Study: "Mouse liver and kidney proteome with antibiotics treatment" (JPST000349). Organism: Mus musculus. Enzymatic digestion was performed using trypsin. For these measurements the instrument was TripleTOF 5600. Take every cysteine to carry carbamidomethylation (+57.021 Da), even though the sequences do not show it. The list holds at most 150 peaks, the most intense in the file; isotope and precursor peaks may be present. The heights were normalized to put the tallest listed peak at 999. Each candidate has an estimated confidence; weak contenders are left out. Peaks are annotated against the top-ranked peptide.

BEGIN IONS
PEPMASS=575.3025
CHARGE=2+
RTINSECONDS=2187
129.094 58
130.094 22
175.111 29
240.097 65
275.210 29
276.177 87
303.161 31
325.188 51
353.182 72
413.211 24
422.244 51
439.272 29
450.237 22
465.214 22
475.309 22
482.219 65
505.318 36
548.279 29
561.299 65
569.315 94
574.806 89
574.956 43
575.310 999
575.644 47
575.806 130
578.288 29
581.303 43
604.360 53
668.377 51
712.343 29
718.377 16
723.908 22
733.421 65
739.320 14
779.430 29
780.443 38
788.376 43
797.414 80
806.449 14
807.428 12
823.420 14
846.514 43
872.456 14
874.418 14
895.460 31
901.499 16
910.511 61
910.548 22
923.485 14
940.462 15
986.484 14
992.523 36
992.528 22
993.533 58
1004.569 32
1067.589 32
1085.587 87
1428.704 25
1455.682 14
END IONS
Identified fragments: y2 (275.210), y3 (422.244), y4 (569.315), y5 (668.377), y6 (797.414), y7 (910.511), b2 (240.097), b3 (353.182), b4 (482.219), b5 (581.303), y4-CH4SO (505.318), y6-CH4SO (733.421), y7-CH4SO (846.514), b8-NH3 (986.484), a3 (325.188)
Peptide candidates:
1) (pyro)-QQLEVFM(ox)KK, 0.99
Modifications: cyclisation to pyroglutamate on the N-terminus and oxidation on M7 | Molecular formula: C52H84N12O15S | Calculated monoisotopic mass: 1148.5900 Da | Error: +0.4 ppm | Observed mass: 1148.590 Da